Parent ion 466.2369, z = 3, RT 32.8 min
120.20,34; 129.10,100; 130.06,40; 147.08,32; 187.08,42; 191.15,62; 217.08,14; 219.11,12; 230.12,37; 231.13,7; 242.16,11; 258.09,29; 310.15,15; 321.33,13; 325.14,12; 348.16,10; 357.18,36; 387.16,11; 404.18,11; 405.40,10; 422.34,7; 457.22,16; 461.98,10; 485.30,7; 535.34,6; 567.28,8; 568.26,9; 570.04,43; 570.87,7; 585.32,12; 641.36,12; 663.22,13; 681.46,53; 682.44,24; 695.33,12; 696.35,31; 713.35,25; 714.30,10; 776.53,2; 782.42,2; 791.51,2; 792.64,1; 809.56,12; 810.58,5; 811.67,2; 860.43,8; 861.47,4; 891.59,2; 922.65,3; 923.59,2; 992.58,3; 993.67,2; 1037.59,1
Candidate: KENSESFLSEVK
Confidence in the match: 0.90
Mods: none
Elemental formula: C60H97N15O23
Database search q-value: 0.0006
Protein: Ligand dependent nuclear receptor corepressor-like (Lcorl, A0A571BEC4)
Protein positions: 1109-1120
Species: Mus musculus
Precursor neutral mass: 1395.689 Da
Order not shown by the fragments: K1-E2, S4-E5, S6-L8, S9-V11
Fragment ions:
120.20,imm(F)
129.10,y1-18
147.08,y1
187.08,b3^2+
230.12,a2 or b4^2+
258.09,b2
461.98,y4
567.28,b10-18^2+
570.04,y10^2+
791.51,y7-18
809.56,y7
810.58,y7 isotope

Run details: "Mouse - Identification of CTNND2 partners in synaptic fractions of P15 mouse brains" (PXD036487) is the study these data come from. The sample derives from Mus musculus. Sample details: strain: Swiss; material: brain synaptic membrane fraction; time: postnatal day 15. The protease used was trypsin. Fragmentation by HCD; spectra measured on Orbitrap Fusion. The fragment scans are low resolution (about ±0.5 m/z).